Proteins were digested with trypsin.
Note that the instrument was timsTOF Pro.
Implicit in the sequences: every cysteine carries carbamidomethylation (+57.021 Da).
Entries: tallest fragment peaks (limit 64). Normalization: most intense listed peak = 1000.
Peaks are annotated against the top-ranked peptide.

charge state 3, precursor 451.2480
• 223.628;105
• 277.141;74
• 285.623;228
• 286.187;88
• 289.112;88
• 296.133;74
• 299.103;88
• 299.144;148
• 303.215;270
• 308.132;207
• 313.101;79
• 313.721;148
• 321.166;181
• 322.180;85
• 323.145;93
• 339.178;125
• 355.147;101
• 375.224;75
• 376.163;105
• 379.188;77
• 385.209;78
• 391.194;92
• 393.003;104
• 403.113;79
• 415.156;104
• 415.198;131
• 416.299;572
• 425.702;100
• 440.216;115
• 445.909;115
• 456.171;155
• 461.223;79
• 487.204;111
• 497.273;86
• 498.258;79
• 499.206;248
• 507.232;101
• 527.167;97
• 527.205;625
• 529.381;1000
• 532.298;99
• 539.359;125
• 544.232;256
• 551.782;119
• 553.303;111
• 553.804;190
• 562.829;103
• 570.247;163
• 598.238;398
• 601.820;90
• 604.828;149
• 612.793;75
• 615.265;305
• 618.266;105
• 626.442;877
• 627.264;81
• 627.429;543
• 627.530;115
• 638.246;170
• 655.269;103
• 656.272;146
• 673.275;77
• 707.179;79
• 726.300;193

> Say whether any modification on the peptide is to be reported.
No, nothing to report.

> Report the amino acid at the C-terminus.
Residue: arginine (R).

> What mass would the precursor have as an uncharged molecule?
1350.722 Da, the result of (m/z minus 1.00728) times 3.

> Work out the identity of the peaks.
303.215 y(2) +KR
416.299 y(3) +L
529.381 y(4) +L
626.442 y(5) +P
313.721 y(5)^2
527.205 b(5)
598.238 b(6) +A
726.300 b(7) +Q
286.187 y(2)-NH3
553.303 y(9)-NH3^2
499.206 a(5)
570.247 a(6)
296.133 internal GTH

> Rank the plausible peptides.
AGTHCAQPLLKR (confidence 0.99)

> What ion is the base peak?
It is y(4) at m/z 529.381: the last 4 residues (LLKR), charge 1+.

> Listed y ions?
y2, y3, y4 and y5.